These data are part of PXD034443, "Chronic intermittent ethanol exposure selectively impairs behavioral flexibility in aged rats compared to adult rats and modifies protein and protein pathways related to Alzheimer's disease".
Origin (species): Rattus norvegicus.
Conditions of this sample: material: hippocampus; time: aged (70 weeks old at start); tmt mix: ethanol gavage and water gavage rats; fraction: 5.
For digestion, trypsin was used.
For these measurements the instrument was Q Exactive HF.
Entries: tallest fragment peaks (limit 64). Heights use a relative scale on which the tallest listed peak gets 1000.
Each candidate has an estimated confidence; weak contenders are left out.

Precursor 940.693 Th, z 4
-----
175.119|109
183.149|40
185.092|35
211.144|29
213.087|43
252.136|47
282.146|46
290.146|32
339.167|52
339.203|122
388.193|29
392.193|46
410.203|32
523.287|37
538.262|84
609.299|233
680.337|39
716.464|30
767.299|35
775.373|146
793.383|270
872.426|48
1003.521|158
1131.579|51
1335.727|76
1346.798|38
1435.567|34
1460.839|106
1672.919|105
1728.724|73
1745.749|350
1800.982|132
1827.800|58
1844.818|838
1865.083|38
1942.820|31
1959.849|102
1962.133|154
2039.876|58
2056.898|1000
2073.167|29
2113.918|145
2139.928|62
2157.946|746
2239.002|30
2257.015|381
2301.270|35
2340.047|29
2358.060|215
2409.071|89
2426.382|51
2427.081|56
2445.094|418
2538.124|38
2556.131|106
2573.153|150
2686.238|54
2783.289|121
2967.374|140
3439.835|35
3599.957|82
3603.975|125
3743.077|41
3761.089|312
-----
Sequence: (ac)-AAPPGSAGAAPSPLQSTVTPDVPGRPAEQNETSC(cam)EDR
P(correct): 98%
Next best: none in contention
Modified residues: acetylation on the N-terminus and carbamidomethylation on C34; Share of listed intensity explained: 73%; Cleavages seen: 18 of 36; Protein: Uridine-cytidine kinase (Uckl1, A0A8I6GA89); Location: 2-38; Neutral mass: 3758.743 Da; Residues the ladder does not order: A1-A2, P4-A10, P11-S12, P23-R25, P26-E31, T32-E35
Annotation:
y1: 175.119
PL-CO internal: 183.149
b2: 185.092
PL internal: 211.144
PD internal: 213.087
PPG internal: 252.136
b3: 282.146
y2: 290.146
PPGS internal: 339.167
PLQ internal: 339.203
PPGSA internal: 410.203
PSPLQ internal: 523.287
y6: 767.299
b10-H2O: 775.373
b10: 793.383
b11-H2O: 872.426
y12: 1435.567
y15-NH3: 1728.724
y15: 1745.749
y16-NH3: 1827.800
y16: 1844.818
y17-NH3: 1942.820
y17: 1959.849
y18-NH3: 2039.876
y18: 2056.898
y19-H2O: 2139.928
y19: 2157.946
y20-H2O: 2239.002
y20: 2257.015
y21-H2O: 2340.047
y21: 2358.060
y22-H2O: 2427.081
y22: 2445.094
y23-NH3: 2556.131
y23: 2573.153
y24: 2686.238
y25: 2783.289
y27: 2967.374